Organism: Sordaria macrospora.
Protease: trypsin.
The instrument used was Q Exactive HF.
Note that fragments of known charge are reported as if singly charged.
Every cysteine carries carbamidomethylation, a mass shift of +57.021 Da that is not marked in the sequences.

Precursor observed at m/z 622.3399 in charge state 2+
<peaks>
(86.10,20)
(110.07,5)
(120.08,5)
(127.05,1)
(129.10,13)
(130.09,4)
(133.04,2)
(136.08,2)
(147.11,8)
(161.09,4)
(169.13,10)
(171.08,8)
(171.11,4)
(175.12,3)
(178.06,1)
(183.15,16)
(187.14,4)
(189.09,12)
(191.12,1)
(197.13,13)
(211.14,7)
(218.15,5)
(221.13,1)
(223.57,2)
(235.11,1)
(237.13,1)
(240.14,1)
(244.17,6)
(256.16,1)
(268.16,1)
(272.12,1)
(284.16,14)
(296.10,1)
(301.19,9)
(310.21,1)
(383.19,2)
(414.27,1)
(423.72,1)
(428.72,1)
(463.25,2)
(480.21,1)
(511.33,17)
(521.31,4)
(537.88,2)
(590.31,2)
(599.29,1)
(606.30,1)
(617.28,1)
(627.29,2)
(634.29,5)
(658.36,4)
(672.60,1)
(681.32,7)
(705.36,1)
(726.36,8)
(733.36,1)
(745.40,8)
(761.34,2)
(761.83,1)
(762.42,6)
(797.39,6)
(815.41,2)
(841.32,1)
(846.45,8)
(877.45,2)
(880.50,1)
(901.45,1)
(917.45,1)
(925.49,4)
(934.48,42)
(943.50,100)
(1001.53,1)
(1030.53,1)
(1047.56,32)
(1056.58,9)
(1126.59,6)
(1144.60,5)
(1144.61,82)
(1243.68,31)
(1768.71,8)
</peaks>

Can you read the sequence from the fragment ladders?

The precursor ion (m/z 622.3399, charge 2+) has a neutral mass of 1242.665 Da.

y-ion ladder, read starting at the C-terminus, from H2O plus a proton (19.018):
y1 147.11: +128.09 = K
y2 244.17: +97.06 = P
y3 301.19: +57.02 = G
y4 414.27: +113.08 = L/I
y5 511.33: +97.06 = P
y7 762.42: +251.09 = a gap that may be H + N (this step gives no order)
y8 877.45: +115.03 = D
y9 934.48: +57.03 = G
y10 1047.56: +113.08 = L/I
y11 1144.61: +97.05 = P
Last y ion to whole peptide (MH+): 99.06 = V

With a proton (1.007) as the starting point, the b ladder from the N-terminus reads:
b2 197.13: +196.12 = a gap that may be P + V (this step gives no order)
b3 310.21: +113.08 = L/I
b(n) 733.36: +423.15 = a gap, not read here
b(n) 943.50: +210.14 = a gap that may be L/I + P (this step gives no order)
What is left from the last b ion to MH+ less water: 282.16 = a gap, not read here

So far the sequence reads VPLGD<251.09>PLGPK, with masses in place of the unread parts. Mass does not tell L from I, so L stands for either.

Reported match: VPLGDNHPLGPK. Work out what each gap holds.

NH accounts for the 251.09 gap (calc. 251.102).
Calculated mass 1242.672 Da; observed 1242.665 Da.

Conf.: 90%
Ions assigned: 147.11 = y1, 244.17 = y2, 301.19 = y3, 414.27 = y4, 511.33 = y5, 762.42 = y7, 877.45 = y8, 934.48 = y9, 1047.56 = y10, 1144.61 = y11, 197.13 = b2, 310.21 = b3, 733.36 = b7, 943.50 = b9, 129.10 = y1-18, 130.09 = y1-17, 284.16 = y3-17, 745.40 = y7-17, 917.45 = y9-17, 1030.53 = y10-17, 1126.59 = y11-18, 925.49 = b9-18, 463.25 = b9-18(2+), 169.13 = a2, 705.36 = a7, 1243.68 = precursor, 171.11 = int. LG, 183.15 = int. PL-28, 211.14 = int. PL, 268.16 = int. PLG, 383.19 = int. PLGD, 634.29 = int. PLGDNH, 86.10 = imm L/I, 110.07 = imm H